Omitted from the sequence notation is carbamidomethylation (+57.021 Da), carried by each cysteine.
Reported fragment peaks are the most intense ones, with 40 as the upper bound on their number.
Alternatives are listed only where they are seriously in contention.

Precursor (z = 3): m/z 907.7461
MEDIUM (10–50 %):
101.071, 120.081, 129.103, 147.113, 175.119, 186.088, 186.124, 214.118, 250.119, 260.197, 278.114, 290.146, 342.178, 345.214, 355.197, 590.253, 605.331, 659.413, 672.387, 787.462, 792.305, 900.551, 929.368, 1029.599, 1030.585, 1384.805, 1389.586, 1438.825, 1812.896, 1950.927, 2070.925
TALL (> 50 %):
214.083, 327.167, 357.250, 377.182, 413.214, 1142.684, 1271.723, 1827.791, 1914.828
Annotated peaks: 175.119: y1 +R, 290.146: y2 +D, 590.253: y5 +NAD, 792.305: y7 +SD, 929.368: y8 +H, 1389.586: y12, 1827.791: y16, 1914.828: y17 +S, 2070.925: y19 +GV, 355.197: b4-H2O, 342.178: internal-QNV, 101.071: immonium Q, 120.081: immonium F
Rank 1: ATLSFMGVSPQNVLDTMHSDNADDR (prob. 90%)
Theoretical neutral mass: 2720.2170 Da
Precursor error: -0.2 ppm
Share of listed intensity explained: 32%
From protein: START domain-containing protein (Tb10.70.4930, Q38BX2)
Taxon: Trypanosoma brucei

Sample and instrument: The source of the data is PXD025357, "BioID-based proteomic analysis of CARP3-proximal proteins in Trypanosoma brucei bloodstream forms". Sampled organism(s): Trypanosoma brucei. Sample details: material: cells; time: bloodstream form. enzyme=trypsin. Spectrometer: Q Exactive. Note that fragments of known charge are reported as if singly charged.